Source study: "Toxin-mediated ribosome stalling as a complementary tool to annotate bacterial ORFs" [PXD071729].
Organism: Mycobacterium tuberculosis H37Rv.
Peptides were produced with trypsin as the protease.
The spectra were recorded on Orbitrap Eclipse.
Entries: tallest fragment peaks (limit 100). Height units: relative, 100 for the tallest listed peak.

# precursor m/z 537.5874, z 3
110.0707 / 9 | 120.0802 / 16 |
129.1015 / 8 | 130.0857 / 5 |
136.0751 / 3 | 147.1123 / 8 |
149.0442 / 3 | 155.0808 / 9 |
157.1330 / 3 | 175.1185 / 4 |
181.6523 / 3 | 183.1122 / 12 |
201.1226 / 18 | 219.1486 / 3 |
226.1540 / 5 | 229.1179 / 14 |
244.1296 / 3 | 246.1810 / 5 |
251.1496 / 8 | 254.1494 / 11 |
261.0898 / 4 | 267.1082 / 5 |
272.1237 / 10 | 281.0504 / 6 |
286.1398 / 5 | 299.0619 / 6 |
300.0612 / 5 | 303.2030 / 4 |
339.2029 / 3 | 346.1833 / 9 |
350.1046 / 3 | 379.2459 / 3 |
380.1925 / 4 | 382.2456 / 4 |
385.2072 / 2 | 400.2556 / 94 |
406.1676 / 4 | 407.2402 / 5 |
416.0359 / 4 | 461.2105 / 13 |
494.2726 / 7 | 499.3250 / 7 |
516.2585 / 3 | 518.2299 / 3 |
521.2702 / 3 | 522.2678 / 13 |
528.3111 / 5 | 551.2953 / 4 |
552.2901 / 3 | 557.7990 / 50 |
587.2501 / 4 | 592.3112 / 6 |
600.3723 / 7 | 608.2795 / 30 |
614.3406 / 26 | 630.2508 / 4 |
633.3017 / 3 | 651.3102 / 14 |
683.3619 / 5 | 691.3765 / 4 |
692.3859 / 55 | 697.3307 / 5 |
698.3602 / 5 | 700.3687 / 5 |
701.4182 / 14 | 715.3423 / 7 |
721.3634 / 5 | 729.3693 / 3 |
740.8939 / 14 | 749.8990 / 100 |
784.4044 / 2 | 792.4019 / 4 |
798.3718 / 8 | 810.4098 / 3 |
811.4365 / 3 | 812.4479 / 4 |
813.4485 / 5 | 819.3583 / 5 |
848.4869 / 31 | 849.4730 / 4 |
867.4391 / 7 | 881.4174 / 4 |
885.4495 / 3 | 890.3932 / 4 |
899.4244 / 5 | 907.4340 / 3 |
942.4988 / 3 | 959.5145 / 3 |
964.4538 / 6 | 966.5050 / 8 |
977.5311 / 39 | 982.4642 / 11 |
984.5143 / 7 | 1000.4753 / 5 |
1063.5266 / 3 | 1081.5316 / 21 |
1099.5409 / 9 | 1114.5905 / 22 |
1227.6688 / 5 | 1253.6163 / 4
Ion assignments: 175.1185 -> y1 +R, 346.1833 -> y3 +NG, 461.2105 -> y4 +D, 608.2795 -> y5 +F, 721.3634 -> y6 +L, 792.4019 -> y7 +A, 907.4340 -> y8 +D, 518.2299 -> b4, 819.3583 -> b7 +SVD, 890.3932 -> b8 +A, 587.2501 -> b5-H2O, 516.2585 -> prec-CH4SO³⁺, 120.0802 -> immonium F
ID: M(ox)LQESVDALFDNGR (confidence 0.90)
Calculated mass: 1609.7406 Da; Precursor error: -0.2 ppm; Share of listed intensity explained: 10%; Cleavages seen: 8 of 13; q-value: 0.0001; Taxon: Mycobacterium tuberculosis; Observed mass: 1609.740 Da
Probable co-eluting peptide: IDGVLHEFTTVPGVK, charge 3, m/z 537.96; its peaks: 147.1123 -> y1, 229.1179 -> b2, 246.1810 -> y2, 286.1398 -> b3, 303.2030 -> y3, 385.2072 -> b4, 400.2556 -> y4, 499.3250 -> y5, 600.3723 -> y6, 701.4182 -> y7, 848.4869 -> y8, 977.5311 -> y9, 1114.5905 -> y10, 1227.6688 -> y11